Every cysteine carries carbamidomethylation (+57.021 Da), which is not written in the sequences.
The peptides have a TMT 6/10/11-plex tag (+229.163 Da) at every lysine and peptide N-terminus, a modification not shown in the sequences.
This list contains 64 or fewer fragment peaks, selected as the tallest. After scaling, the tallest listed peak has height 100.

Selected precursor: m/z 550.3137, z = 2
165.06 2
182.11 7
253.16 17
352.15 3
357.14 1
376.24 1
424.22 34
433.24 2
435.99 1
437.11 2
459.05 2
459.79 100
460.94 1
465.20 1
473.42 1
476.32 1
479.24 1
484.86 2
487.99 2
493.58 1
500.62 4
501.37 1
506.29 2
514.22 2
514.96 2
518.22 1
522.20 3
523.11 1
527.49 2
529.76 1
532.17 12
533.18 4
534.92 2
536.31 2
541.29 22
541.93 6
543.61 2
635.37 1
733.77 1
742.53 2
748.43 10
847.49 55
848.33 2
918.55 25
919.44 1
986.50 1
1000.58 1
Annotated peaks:
182.11  y1
253.16  y2
352.15  y3
748.43  b4
847.49  b5
918.55  b6
541.29  parent-H2O++
848.33  b5 iso1
919.44  b6 iso1
Peptide: ELYLVAY, probability 95%
Modifications: only the fixed ones | Elemental formula: C51[13C]4H83N8[15N]O14 | Calculated mass: 1098.6164 Da | Error: -3.2 ppm | Intensity explained: 41% | Bonds covered: 3 of 6 | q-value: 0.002 | Precursor neutral mass: 1098.613 Da | Stretches of unproven order: E1-L4

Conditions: Taxonomy: Rattus norvegicus. Rats were fed a choline-deficient L-amino acid-defined (CDAA) diet with cholesterol to induce NASH or a choline-supplemented (CSAA) control diet, and liver and plasma were profiled by TMT proteomics at 12 weeks to find fibrosis-predictive plasma biomarkers. Healthy and diseased animals were distributed equally across TMT plexes, and the results were integrated with liver RNA-Seq and histology. The sample: strain: Han Wistar (RjHan:WI); time: 12 weeks on diet; diet: CDAA and CSAA animals mixed in one TMT plex. Digestion protease: trypsin. Fragmentation by CID; spectra measured on Orbitrap Fusion Lumos. Fragment masses are of low resolution, good to about 0.5 m/z.